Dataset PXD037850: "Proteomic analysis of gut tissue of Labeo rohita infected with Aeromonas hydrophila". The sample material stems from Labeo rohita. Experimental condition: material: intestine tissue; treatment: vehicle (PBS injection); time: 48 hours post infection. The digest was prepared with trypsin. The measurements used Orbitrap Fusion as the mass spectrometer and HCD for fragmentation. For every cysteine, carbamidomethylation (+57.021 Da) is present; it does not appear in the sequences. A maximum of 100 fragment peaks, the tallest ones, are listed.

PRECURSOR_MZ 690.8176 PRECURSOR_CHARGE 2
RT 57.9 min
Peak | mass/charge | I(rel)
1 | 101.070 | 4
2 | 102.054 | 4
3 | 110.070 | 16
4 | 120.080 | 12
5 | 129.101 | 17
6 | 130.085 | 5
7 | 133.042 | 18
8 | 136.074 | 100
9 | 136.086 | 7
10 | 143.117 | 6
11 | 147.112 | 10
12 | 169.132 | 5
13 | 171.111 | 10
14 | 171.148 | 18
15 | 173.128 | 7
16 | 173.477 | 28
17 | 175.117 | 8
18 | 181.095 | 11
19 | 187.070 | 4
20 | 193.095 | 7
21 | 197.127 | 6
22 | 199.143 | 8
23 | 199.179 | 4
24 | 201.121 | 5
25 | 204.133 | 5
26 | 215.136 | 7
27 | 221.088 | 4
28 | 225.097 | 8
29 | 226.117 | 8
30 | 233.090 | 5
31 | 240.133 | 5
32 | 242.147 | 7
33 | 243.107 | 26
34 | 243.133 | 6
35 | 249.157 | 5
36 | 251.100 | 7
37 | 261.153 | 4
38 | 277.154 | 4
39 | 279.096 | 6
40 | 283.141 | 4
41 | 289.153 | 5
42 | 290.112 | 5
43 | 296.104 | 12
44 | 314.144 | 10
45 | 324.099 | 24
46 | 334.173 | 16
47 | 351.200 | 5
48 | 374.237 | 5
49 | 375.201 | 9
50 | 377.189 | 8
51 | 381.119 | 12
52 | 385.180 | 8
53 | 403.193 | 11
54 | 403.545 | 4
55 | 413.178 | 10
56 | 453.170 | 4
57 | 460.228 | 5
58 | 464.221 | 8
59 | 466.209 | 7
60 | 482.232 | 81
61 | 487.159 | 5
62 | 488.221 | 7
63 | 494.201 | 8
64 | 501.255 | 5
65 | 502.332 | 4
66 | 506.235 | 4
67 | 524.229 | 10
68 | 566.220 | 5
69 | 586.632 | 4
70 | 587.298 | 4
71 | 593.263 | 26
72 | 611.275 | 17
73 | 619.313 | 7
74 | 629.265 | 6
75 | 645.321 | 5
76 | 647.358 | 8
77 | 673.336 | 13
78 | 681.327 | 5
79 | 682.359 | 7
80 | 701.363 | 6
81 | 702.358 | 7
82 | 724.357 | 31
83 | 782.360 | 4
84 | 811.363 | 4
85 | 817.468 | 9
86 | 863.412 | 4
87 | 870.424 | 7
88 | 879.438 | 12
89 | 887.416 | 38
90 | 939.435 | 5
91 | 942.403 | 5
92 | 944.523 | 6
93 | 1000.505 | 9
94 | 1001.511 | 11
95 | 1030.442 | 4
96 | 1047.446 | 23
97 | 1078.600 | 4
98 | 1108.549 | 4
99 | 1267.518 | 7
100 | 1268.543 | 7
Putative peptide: LGYCYIEPAAHS [very strong, 99%]
Modifications: only the fixed ones | Theoretical neutral mass: 1379.6180 Da | Error: +1.9 ppm | Explained intensity: 56% | Backbone bonds with an ion: 10 of 11 | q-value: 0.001 | Order not fixed by the main ion series: H11-S12
Fragment annotation: 102.054 is imm(E), 110.070 is imm(H), 133.042 is imm(C(cam)), 136.074 is imm(Y), 143.117 is a2, 171.111 is b2, 193.095 is int(GY-CO), 215.136 is int(IE-CO), 221.088 is int(GY), 225.097 is y2-H2O, 240.133 is int(PAA), 243.107 is y2, 243.133 is int(IE), 249.157 is int(YI-CO), 277.154 is int(YI), 296.104 is int(YC-CO), 314.144 is y3, 324.099 is int(YC), 334.173 is b3, 377.189 is int(PAAH), 381.119 is int(GYC), 385.180 is y4, 464.221 is y5-H2O, 466.209 is a4, 482.232 is y5, 487.159 is int(YCY), 494.201 is b4, 524.229 is y9(2+), 566.220 is int(CYIE), 593.263 is y6-H2O, 611.275 is y6, 724.357 is y7, 887.416 is y8, 1047.446 is y9, 1267.518 is y11